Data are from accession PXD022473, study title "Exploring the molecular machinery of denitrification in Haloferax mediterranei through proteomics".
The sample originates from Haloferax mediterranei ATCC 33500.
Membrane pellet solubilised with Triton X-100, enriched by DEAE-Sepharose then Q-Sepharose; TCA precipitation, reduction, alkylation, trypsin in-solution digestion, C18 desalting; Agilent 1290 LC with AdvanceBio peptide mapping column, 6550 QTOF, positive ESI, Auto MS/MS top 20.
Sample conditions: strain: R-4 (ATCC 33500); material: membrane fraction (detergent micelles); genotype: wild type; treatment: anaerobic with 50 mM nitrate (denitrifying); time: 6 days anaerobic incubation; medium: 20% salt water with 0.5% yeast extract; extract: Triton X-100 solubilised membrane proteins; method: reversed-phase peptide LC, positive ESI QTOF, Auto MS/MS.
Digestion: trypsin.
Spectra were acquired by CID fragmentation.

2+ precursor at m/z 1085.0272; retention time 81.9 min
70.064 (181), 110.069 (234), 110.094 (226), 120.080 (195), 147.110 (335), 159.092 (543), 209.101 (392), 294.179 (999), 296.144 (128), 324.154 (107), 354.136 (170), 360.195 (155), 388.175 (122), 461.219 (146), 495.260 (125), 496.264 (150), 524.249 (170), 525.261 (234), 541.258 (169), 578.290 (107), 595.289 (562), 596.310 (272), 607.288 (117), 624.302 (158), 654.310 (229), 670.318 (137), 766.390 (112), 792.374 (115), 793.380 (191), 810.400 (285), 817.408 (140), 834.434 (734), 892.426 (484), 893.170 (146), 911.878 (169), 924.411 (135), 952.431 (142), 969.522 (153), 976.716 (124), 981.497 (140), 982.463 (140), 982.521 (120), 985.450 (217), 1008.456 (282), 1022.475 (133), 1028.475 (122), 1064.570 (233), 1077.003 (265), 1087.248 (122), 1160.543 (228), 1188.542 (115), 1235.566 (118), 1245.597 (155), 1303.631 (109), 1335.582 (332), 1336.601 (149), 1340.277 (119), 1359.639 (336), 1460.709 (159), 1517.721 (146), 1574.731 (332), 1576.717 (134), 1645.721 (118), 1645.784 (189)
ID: LSWHAGGTGGTYFPLSNEFK
Probability correct: 99%
Other contenders: none close
Theoretical neutral mass: 2168.0327 Da; Precursor error: +3.3 ppm; Bonds covered: 12 of 19; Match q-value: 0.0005; Protein match: C4-dicarboxylate ABC transporter substrate-binding protein (imp, I3R8S8); Location: 58-77; Protein's organism: Haloferax mediterranei; Neutral mass: 2168.040 Da; Residues the ladder does not order: S2-H4, T11-Y12, P14-L15, S16-E18
Labelled peaks:
y2 294.179
y7 834.434
b5 595.289
Imm-W 159.092
int(HA) 209.101
y12 1359.639
y1 147.110
y15 1574.731
b13 1335.582
b8 810.400
Imm-H 110.069
a12 1160.543
Imm-F 120.080
y16 1645.784
Imm-P 70.064
b4 524.249
int(PLSNE) 541.258
y13 1460.709
y5 624.302
y10 1245.597
a4 496.264
y14 1517.721
y8 981.497
y7-17 817.408
b10 924.411
y19(2+) 1028.475
b8-18 792.374
b12 1188.542